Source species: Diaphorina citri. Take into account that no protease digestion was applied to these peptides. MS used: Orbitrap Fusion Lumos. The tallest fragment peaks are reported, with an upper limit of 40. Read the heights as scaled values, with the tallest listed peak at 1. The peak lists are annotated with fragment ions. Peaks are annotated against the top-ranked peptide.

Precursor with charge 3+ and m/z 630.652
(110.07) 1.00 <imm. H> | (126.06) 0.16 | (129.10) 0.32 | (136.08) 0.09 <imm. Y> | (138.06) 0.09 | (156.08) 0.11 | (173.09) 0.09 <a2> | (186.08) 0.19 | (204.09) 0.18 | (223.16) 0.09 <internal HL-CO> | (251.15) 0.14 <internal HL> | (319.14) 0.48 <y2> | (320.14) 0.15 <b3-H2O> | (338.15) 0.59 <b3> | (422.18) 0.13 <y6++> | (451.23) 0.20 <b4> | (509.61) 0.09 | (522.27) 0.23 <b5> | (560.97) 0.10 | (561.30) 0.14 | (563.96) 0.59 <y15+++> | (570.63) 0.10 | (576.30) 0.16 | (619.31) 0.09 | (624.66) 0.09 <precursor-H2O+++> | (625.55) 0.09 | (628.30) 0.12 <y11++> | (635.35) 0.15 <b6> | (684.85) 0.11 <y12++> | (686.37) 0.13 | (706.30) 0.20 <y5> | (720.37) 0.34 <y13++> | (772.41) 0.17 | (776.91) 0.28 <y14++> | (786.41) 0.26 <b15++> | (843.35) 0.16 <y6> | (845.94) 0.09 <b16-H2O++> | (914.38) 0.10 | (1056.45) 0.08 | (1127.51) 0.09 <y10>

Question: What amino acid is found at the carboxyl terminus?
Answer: Tyrosine, symbol Y.

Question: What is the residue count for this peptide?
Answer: Residue count: 17.

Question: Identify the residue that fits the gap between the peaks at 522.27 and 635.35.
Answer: The gap comes to 113.08. The residue that fits is leucine or isoleucine (L/I), residue mass 113.08.

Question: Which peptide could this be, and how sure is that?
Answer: AEHLAIKAAAAHSYHHY - near certain